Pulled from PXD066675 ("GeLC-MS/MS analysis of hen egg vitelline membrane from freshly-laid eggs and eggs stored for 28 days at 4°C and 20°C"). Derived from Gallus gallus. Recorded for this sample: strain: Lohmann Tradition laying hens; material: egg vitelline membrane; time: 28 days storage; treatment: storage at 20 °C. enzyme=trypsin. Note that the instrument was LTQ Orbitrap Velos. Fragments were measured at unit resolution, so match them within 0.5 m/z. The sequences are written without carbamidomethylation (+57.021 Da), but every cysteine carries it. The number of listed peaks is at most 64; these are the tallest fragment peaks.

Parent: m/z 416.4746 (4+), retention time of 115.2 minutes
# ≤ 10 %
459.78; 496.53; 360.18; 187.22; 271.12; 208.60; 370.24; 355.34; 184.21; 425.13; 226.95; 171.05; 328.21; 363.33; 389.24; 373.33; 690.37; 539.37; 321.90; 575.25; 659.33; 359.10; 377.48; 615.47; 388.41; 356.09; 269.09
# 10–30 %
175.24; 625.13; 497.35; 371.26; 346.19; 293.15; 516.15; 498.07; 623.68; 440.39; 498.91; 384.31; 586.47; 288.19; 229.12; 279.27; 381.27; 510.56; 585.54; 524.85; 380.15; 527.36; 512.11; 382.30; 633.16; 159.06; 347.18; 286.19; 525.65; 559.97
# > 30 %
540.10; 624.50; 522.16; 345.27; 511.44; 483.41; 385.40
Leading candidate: VADLWLSVIPEAGLR with an aluminium ion in place of three protons (+23.958 Da) (unlocalised) (good, 90%)
Ion assignments: 159.06 imm(W) | 171.05 b2 | 175.24 y1 | 286.19 b3 | 288.19 y2 | 328.21 y3-NH3 | 345.27 y3 | 381.27 b4-H2O or y7-H2O++ | 483.41 y9++ | 540.10 y10++ | 615.47 b11-H2O++ | 624.50 b11++ | 633.16 y11++